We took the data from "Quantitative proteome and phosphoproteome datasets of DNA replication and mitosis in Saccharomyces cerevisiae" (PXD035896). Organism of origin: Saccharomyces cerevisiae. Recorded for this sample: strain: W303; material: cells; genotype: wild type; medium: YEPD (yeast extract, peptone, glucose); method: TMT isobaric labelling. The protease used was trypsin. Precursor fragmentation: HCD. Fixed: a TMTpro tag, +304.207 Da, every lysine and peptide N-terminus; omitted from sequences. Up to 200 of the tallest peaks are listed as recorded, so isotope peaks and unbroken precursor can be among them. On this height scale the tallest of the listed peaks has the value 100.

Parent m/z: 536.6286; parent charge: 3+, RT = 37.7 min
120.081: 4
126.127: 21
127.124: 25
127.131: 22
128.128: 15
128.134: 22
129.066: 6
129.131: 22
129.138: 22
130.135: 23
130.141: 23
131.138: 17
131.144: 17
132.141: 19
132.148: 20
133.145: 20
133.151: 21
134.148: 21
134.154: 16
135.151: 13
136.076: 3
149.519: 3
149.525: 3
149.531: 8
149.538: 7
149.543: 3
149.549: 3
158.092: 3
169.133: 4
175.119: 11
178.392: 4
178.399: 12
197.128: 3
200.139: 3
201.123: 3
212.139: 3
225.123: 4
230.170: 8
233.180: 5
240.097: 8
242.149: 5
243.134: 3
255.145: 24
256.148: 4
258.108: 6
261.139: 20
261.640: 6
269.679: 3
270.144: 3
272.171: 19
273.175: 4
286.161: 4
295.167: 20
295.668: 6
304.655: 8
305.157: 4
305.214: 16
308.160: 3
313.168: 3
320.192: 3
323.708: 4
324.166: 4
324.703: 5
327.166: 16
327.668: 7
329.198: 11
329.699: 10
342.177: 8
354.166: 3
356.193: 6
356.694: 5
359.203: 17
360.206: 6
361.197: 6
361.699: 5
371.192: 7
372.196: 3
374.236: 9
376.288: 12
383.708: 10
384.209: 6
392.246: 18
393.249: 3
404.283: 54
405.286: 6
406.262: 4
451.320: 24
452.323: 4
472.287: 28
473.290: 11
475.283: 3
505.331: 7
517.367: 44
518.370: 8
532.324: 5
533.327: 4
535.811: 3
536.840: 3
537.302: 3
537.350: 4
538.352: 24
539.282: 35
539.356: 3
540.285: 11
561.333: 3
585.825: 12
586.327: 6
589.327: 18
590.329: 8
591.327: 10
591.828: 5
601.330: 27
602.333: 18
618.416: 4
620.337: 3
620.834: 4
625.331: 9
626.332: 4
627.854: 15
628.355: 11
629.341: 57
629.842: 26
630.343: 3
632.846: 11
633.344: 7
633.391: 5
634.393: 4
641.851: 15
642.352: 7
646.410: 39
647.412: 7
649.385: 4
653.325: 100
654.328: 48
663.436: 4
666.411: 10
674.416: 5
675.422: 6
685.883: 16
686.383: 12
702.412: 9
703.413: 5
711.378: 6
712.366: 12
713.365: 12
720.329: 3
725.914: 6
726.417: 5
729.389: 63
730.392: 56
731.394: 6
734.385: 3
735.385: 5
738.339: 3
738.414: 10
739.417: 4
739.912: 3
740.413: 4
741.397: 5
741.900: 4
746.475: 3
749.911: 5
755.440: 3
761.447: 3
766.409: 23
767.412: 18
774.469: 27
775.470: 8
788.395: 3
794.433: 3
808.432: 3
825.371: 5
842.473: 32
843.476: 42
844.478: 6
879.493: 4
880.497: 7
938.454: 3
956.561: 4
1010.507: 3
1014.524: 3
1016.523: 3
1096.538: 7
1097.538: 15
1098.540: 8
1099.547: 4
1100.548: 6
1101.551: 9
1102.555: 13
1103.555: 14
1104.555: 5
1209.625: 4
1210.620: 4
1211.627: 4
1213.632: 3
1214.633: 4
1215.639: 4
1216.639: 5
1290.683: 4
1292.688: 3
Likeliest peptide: SM(ox)NLLQELSPR [high]
Mods: oxidation on M2
Elemental formula: C62[13C]7H119N17[15N]2O22S
Theoretical neutral mass: 1606.8673 Da
Mass error: -2.1 ppm
Intensity explained: 49%
Bond coverage: 10 of 10
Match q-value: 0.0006
Organism: Saccharomyces cerevisiae
Observed mass: 1606.864 Da
Order not fixed by the main ion series: none
Fragment matches: {"175.12": "y1", "272.17": "y2", "359.20": "y3", "472.29": "y4", "601.33": "y5", "729.39": "y6", "842.47": "y7", "1216.64": "y10", "392.25": "b1", "539.28": "b2", "653.33": "b3", "766.41": "b4", "879.49": "b5", "158.09": "y1-NH3", "255.15": "y2-NH3", "342.18": "y3-NH3", "711.38": "y6-H2O", "712.37": "y6-NH3", "356.19": "y6-H2O++", "475.28": "b2-CH4SO", "589.33": "b3-CH4SO", "702.41": "b4-CH4SO", "625.33": "a3", "738.41": "a4", "371.19": "internal LQE", "305.21": "whole tag", "126.13": "tag reporter", "127.12": "tag reporter", "127.13": "tag reporter", "128.13": "tag reporter", "128.13": "tag reporter", "129.13": "tag reporter", "129.14": "tag reporter", "130.14": "tag reporter", "130.14": "tag reporter", "131.14": "tag reporter", "131.14": "tag reporter", "132.14": "tag reporter", "132.15": "tag reporter", "133.15": "tag reporter", "133.15": "tag reporter", "134.15": "tag reporter", "134.15": "tag reporter", "135.15": "tag reporter", "256.15": "y2-NH3 M+1", "273.18": "y2 M+1", "356.69": "y6-H2O++ M+1", "360.21": "y3 M+1", "372.20": "internal LQE M+1", "393.25": "b1 M+1", "473.29": "y4 M+1", "540.29": "b2 M+1", "590.33": "b3-CH4SO M+1", "602.33": "y5 M+1", "626.33": "a3 M+1", "654.33": "b3 M+1", "703.41": "b4-CH4SO M+1", "730.39": "y6 M+1", "731.39": "y6 M+2", "739.42": "a4 M+1", "767.41": "b4 M+1"}